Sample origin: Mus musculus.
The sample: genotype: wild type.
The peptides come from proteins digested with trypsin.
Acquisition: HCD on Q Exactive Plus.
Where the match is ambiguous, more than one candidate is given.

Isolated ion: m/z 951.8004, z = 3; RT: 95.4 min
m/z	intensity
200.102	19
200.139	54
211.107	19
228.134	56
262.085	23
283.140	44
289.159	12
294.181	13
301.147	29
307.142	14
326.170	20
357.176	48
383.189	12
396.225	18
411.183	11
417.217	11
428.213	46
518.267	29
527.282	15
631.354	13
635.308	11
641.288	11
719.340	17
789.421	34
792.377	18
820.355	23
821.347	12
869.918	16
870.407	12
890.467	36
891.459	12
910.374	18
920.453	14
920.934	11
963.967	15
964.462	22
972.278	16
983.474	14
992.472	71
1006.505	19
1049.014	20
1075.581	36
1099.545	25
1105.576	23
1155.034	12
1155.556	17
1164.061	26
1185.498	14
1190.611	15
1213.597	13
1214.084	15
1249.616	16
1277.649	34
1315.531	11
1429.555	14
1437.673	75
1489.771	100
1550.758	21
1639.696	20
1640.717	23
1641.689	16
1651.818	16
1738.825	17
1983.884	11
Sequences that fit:
1. NLEAVETLGSTSTIC(cam)SDK(cam)TGTLTQNR (90%)
Modifications: carbamidomethylation on C15 and carbamidomethylation on K18
Chemical formula: C115H197N35O47S
Error: -1.0 ppm
Explained intensity: 58%
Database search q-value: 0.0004
Neutral mass: 2852.379 Da
Annotation: y12 at 1437.67, y18 2+ at 992.47, b2 at 228.13, a2 at 200.14, b3 at 357.18, b4 at 428.21, y8 at 890.47, y9 at 1075.58, y7 at 789.42, y11 at 1277.65, y4 at 518.27, y21 2+ at 1164.06, y20 2+ at 1099.55, y17 2+ M+1 at 964.46, y13 at 1550.76, y19 2+ at 1049.01, b2-NH3 at 211.11, y12 2+ at 719.34, y15 at 1738.83, y21-NH3 2+ at 1155.56, y14 at 1651.82, y15 2+ at 869.92, b5 at 527.28, y17 2+ at 963.97, y10 at 1190.61, y16 2+ at 920.45, y18-H2O 2+ at 983.47, y5 at 631.35, y22 2+ at 1213.60, y2 at 289.16, y3 at 417.22, b4-NH3 at 411.18